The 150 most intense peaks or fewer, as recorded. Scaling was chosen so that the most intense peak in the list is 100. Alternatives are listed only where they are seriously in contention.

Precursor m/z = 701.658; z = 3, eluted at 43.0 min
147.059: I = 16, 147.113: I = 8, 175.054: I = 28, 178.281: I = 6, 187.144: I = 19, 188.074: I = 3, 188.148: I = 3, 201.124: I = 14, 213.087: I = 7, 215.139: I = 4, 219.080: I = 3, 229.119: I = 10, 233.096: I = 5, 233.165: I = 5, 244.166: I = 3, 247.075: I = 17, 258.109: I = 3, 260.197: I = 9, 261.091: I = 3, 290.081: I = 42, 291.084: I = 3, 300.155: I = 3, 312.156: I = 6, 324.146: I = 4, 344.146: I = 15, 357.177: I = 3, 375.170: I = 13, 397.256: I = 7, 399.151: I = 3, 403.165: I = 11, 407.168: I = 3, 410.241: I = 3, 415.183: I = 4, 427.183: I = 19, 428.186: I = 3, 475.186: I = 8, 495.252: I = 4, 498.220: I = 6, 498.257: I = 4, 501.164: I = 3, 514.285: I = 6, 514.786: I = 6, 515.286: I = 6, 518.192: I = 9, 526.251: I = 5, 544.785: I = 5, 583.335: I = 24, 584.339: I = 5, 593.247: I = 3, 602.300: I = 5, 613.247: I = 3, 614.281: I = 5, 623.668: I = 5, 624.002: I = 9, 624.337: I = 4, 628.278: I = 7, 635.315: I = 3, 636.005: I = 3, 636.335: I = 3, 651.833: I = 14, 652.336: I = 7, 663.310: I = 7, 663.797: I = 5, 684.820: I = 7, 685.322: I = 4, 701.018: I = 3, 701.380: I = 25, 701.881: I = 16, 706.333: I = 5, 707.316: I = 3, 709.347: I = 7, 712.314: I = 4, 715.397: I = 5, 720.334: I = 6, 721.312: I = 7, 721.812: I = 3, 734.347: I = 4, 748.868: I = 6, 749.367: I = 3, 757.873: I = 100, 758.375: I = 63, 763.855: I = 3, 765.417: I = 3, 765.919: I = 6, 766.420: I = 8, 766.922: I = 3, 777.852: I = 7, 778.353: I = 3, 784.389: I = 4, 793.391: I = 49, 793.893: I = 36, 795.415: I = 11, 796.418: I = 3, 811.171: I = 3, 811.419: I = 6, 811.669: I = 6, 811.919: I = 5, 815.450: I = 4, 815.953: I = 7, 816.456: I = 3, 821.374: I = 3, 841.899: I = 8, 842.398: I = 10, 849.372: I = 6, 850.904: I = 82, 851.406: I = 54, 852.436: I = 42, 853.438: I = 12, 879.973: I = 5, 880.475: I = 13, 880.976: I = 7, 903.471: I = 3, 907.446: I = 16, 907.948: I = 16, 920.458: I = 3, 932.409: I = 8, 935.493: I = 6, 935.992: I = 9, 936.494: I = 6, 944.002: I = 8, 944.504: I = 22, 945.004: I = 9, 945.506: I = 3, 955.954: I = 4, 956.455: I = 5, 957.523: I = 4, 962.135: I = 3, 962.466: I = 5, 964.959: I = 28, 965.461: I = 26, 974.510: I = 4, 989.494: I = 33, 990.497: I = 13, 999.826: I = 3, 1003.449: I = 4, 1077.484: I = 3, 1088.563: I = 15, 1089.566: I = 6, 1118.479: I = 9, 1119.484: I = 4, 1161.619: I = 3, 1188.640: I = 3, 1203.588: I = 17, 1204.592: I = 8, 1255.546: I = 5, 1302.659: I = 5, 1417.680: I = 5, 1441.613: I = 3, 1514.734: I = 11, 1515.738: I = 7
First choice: (carb)-MDIDAPDVDVHGPDWHLK, probability 0.90
Modified residues: carbamylation on the N-terminus | Chemical formula: C92H135N25O30S | Calculated mass: 2101.9527 Da | Matched intensity: 67% | Bonds covered: 16 of 17 | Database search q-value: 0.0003 | From protein: Neuroblast differentiation-associated protein AHNAK (AHNAK, Q09666) | Residues: 2030-2047 | Measured neutral mass: 2101.952 Da
Peak annotations: 147.059 = a1 | 147.113 = y1 | 175.054 = b1 | 201.124 = DI-CO internal | 213.087 = PD internal | 229.119 = DI internal | 260.197 = y2 | 290.081 = b2 | 291.084 = b2 iso1 | 300.155 = IDA internal | 312.156 = PDV internal | 324.146 = WH internal | 344.146 = DID internal | 375.170 = a3 | 397.256 = y3 | 399.151 = DAPD internal | 403.165 = b3 | 407.168 = HGPD internal | 415.183 = DIDA internal | 427.183 = PDVD internal | 428.186 = PDVD internal iso1 | 495.252 = y8++ | 518.192 = b4 | 526.251 = PDVDV internal | 544.785 = y9++ | 583.335 = y4 | 584.339 = y4 iso1 | 602.300 = y10++ | 651.833 = y11++ | 652.336 = y11++ iso1 | 663.310 = PDVDVH internal | 709.347 = y12++ | 748.868 = y13-H2O++ | 749.367 = y13-H2O++ iso1 | 757.873 = y13++ | 758.375 = y13++ iso1 | 784.389 = y14-H2O++ | 793.391 = y14++ | 793.893 = y14++ iso1 | 795.415 = y6 | 796.418 = y6 iso1 | 841.899 = y15-H2O++ | 842.398 = y15-NH3++ | 850.904 = y15++ | 851.406 = y15++ iso1 | 852.436 = y7 | 853.438 = y7 iso1 | 907.446 = y16++ | 907.948 = y16++ iso1 | 955.954 = y17-H2O++ | 956.455 = y17-H2O++ iso1 | 964.959 = y17++ | 965.461 = y17++ iso1 | 989.494 = y8 | 990.497 = y8 iso1 | 1088.563 = y9 | 1089.566 = y9 iso1 | 1203.588 = y10 | 1204.592 = y10 iso1 | 1302.659 = y11 | 1417.680 = y12 | 1514.734 = y13 | 1515.738 = y13 iso1

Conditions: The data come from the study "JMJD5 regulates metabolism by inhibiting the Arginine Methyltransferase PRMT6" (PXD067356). Species in the dataset: Homo sapiens and Mus musculus. Enzymatic digestion was performed using trypsin. Precursors were fragmented using HCD; instrument: Orbitrap Fusion Lumos.